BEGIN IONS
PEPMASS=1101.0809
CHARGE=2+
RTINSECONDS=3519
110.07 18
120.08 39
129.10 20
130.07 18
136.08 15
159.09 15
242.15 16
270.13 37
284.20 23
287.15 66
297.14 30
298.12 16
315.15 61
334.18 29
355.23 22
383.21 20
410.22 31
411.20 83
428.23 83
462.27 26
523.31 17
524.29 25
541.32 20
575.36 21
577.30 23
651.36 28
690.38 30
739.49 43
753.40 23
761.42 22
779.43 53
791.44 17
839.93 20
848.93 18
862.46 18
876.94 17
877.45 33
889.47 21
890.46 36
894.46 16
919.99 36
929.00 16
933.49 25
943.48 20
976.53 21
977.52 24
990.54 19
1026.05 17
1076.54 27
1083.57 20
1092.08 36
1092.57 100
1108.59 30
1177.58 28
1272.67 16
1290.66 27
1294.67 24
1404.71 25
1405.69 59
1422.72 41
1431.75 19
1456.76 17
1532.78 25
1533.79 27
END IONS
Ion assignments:
110.07	imm H
136.08	imm Y
159.09	imm W
242.15	int. LQ
284.20	int. GIL
287.15	a2
297.14	b2-H2O
298.12	b2-NH3
315.15	b2
334.18	int. YGI
355.23	int. LLQ
410.22	b3-H2O
411.20	b3-NH3
428.23	b3
462.27	int. KYGI
523.31	b4-H2O
524.29	b4-NH3
541.32	b4
753.40	b6-NH3
761.42	y7-H2O
779.43	y7
848.93	b13-NH3 2+
876.94	b14-H2O 2+
877.45	b14-H2O 2+ isotope
889.47	b7-H2O
890.46	b7-NH3
894.46	y8
933.49	b15-H2O 2+
1026.05	b17-NH3 2+
1076.54	b8-NH3
1092.08	precursor-H2O 2+
1092.57	precursor-NH3 2+
1108.59	y10
1177.58	b9-NH3
1290.66	b10-NH3
1294.67	y11
1404.71	b11-H2O
1405.69	b11-NH3
1422.72	b11
1532.78	y13
1533.79	b12-NH3
Top hit: QWLLQTHWTLDKYGILAD
ID confidence: 99%
Molecular formula: C104H153N25O28
Calculated mass: 2200.1317 Da
Cleavages seen: 8 of 17
Protein's organism: Homo sapiens
Measured neutral mass: 2200.147 Da
Order taken from the database: Q1-W2, T6-H7, T9-L10, K12-D18

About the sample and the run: organism=Homo sapiens. Fragmentation by HCD.